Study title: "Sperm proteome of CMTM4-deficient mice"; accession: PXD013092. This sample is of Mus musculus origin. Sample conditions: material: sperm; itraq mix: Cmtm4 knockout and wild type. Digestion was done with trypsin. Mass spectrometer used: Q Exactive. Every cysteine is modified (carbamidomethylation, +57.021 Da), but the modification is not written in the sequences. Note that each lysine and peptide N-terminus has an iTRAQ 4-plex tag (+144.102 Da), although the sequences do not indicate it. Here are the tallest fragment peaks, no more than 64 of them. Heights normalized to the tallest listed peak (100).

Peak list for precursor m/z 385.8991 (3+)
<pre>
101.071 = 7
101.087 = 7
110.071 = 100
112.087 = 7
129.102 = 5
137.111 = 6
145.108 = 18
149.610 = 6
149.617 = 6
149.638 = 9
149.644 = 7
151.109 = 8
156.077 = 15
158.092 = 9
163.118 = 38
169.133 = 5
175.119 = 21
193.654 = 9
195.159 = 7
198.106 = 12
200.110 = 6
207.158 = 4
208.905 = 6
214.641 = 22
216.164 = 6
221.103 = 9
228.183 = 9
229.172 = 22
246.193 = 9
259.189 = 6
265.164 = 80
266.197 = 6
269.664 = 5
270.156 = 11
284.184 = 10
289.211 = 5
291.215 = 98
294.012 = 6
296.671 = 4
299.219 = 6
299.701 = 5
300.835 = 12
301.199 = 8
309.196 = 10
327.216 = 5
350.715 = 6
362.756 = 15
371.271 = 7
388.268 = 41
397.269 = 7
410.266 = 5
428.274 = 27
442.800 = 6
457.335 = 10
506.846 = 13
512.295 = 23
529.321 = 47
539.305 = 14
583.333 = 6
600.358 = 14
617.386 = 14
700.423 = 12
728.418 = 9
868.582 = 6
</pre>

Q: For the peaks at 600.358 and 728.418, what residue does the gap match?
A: The two peaks differ by 128.060; this matches glutamine (Q), residue mass 128.059.

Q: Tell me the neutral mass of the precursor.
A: From (m/z − 1.00728) × 3 we get 1154.675 Da.

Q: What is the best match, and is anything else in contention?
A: RIDAQHK, probability 0.99

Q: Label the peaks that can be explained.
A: 291.22 is y_1, 428.27 is y_2, 214.64 is y_2 2+, 151.11 is b_1 2+, 529.32 is b_3, 265.16 is b_3 2+, 600.36 is b_4, 728.42 is b_5, 410.27 is y_2-H2O, 539.31 is y_3-NH3, 270.16 is y_3-NH3 2+, 397.27 is b_2-NH3, 512.30 is b_3-NH3, 583.33 is b_4-NH3, 700.42 is a_5, 101.07 is immonium Q, 110.07 is immonium H, 112.09 is immonium R-NH3, 145.11 is cleaved tag

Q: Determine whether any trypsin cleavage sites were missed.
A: The missed-cleavage count is 1, with no cut after R1.

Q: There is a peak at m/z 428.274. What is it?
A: m/z: 428.274 | Ion: y_2 | Description: the last 2 residues (HK), charge 1+